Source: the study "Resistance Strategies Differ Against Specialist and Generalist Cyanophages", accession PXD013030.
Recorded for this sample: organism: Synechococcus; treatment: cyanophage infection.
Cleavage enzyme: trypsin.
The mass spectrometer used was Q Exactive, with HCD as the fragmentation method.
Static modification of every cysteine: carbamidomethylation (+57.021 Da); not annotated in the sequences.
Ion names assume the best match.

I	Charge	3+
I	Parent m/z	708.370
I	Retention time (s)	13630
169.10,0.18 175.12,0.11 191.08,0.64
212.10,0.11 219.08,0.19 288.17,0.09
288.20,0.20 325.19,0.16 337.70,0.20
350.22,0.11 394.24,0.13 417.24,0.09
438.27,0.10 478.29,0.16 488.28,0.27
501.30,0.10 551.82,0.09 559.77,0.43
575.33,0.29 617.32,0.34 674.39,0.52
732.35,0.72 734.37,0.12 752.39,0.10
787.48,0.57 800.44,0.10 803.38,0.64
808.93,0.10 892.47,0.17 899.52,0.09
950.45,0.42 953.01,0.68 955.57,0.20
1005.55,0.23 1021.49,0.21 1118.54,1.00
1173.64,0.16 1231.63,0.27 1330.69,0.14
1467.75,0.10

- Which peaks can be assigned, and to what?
  y(1)	175.12
y(2)	288.20
y(3)	417.24
y(4)	488.28
y(5)	617.32
y(6)	732.35
y(7)	803.38
y(8)	950.45
y(9)	1021.49
y(10)	1118.54
y(10)++	559.77
y(11)	1231.63
y(12)	1330.69
y(13)	1467.75
y(17)++	953.01
b(2)	219.08
b(8)	892.47
b(9)	1005.55
b(11)	1173.64
a(2)	191.08
int PA	169.10
int PN	212.10
int PNL	325.19
int LHV	350.22
int PNLL	438.27
int PNLLH	575.33
int PNLLHV	674.39

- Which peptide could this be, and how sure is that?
  SMPNLLHVLPAFADEAELR 0.99

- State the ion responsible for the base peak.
  Peak at m/z 1118.54, assigned y(10): the last 10 residues (PAFADEAELR), charge 1+.

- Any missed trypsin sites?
  It has none.